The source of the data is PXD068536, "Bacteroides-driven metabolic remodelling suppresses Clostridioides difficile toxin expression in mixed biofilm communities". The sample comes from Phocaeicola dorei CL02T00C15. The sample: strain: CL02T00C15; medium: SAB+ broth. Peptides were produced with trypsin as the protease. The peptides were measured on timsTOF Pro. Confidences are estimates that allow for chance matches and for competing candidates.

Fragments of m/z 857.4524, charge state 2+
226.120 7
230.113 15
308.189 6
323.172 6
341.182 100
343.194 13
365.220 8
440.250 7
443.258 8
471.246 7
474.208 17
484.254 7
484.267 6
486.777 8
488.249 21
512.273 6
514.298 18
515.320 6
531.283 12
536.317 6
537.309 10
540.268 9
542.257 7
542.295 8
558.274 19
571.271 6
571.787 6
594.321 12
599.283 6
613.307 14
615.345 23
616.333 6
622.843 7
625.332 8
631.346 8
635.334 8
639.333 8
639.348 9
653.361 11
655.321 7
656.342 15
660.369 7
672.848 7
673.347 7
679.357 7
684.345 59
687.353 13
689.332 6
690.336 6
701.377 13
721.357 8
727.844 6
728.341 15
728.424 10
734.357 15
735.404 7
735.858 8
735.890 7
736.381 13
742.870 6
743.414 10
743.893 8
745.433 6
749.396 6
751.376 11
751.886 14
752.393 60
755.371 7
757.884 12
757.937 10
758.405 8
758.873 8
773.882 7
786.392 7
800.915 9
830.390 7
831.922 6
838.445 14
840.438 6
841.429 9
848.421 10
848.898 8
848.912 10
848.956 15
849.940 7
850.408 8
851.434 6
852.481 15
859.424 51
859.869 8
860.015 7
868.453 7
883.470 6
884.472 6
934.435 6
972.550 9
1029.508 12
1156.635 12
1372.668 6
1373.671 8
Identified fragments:
514.298	y4+
615.345	y5+ +T
728.424	y6+ +L
972.550	y8+ +PF
486.777	y8++
1156.635	y10+ +PS
751.376	y13++ +EES
800.915	y14++ +V
471.246	b4+
558.274	b5+ +S
655.321	b6+ +P
742.870	y13-NH3++
540.268	b5-H2O+
848.956	precursor-NH3++
Peptide call: IVEESPSPFLTPELR
Conf.: 90%
PTMs: none | Molecular formula: C78H124N18O25 | Calculated mass: 1712.8985 Da | Precursor mass error: -4.8 ppm | Bond coverage: 9 of 14 | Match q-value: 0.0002 | Observed mass: 1712.890 Da | Order not shown by the fragments: P8-F9, P12-R15